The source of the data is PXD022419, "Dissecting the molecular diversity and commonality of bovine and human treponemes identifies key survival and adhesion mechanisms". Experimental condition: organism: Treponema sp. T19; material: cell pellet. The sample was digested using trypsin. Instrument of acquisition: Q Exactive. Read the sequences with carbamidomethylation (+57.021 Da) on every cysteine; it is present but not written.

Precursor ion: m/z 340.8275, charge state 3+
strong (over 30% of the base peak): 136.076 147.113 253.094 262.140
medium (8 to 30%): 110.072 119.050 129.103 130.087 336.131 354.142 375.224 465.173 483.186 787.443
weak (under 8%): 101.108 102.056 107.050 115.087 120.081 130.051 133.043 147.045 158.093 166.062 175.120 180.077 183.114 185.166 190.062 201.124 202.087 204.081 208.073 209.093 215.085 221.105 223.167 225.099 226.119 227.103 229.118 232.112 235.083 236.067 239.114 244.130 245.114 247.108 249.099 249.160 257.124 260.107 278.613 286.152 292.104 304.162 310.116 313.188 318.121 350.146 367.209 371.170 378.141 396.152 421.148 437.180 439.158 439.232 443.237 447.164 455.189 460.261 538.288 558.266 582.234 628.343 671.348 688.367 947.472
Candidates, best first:
* DHTEYIDK - firm, 99%
Modifications: none | Elemental formula: C44H65N11O17 | Precursor error: +4.6 ppm | Matched intensity: 71% | Bond coverage: 6 of 7 | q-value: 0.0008 | From protein: Glutaconate CoA-transferase subunit A (HMPREF9195_01431, A0AA87NU66) | Residues: 288-295 | Order not fixed by the main ion series: D1-H2
Fragment assignments:
immonium Y	136.08
b(2)	253.09
y(2)	262.14
y(1)	147.11
y(1)-H2O	129.10
y(1)-NH3	130.09
b(3)-H2O	336.13
b(3)	354.14
immonium H	110.07
y(3)	375.22
b(4)-H2O	465.17
b(4)	483.19
a(2)	225.10
y(2)-NH3	245.11
y(2)-H2O	244.13
b(2)-H2O	235.08
immonium E	102.06
internal HT	239.11
internal ID-CO	201.12
immonium K	101.11
a(4)	455.19
internal ID	229.12
internal HT-H2O	221.11
y(4)	538.29